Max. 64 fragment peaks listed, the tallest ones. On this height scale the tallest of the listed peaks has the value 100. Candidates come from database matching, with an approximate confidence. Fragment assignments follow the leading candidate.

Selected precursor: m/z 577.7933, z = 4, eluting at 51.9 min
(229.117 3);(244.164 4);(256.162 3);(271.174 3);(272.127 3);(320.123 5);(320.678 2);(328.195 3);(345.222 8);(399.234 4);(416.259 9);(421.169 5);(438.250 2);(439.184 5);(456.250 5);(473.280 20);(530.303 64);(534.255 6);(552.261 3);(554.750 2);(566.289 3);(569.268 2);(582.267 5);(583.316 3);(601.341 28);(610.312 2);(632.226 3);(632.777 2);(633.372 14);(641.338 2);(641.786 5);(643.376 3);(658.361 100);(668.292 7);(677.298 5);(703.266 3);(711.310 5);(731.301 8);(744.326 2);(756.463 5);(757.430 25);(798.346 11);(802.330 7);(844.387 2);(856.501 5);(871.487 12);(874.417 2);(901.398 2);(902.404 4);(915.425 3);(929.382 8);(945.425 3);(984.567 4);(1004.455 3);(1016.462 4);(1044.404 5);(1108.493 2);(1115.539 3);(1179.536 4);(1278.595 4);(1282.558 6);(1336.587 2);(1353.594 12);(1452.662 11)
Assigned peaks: y8 at 658.361 | y6 at 530.303 | y7 at 601.341 | y9 at 757.430 | y5 at 473.280 | b12 at 1353.594 | b13 at 1452.662 | y4 at 416.259 | y3 at 345.222 | b12-H2O^2 at 668.292 | b5-H2O at 534.255 | b11 at 1282.558 | b12^2 at 677.298 | b11^2 at 641.786 | y5-NH3 at 456.250 | b3-H2O at 320.123 | b4-H2O at 421.169 | y10 at 856.501 | b4 at 439.184 | y4-NH3 at 399.234 | y3-NH3 at 328.195 | b5 at 552.261 | y2-NH3 at 271.174 | b9 at 1004.455 | b11-H2O^2 at 632.777 | y8-NH3 at 641.338
ID: SSYTIVDHTYDAVVVGAGGAGLR (secure, 99%)
PTMs: none
Molecular formula: C101H158N28O34
Precursor error: -2.3 ppm
Matched intensity: 69%
Neutral mass: 2307.144 Da
Order not shown by the fragments: S1-T4, V6-T9, Y10-D11, G21-R23

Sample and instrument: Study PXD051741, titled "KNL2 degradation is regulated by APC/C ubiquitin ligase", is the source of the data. Taxonomy: Arabidopsis thaliana. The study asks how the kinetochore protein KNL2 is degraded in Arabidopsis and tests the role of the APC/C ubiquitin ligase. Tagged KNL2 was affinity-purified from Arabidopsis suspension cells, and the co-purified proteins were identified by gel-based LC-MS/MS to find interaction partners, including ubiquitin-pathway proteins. Recorded for this sample: extract: IgG bead affinity purification, in-gel tryptic digest. The proteins were cleaved with trypsin. What were the spectra measured on? maXis.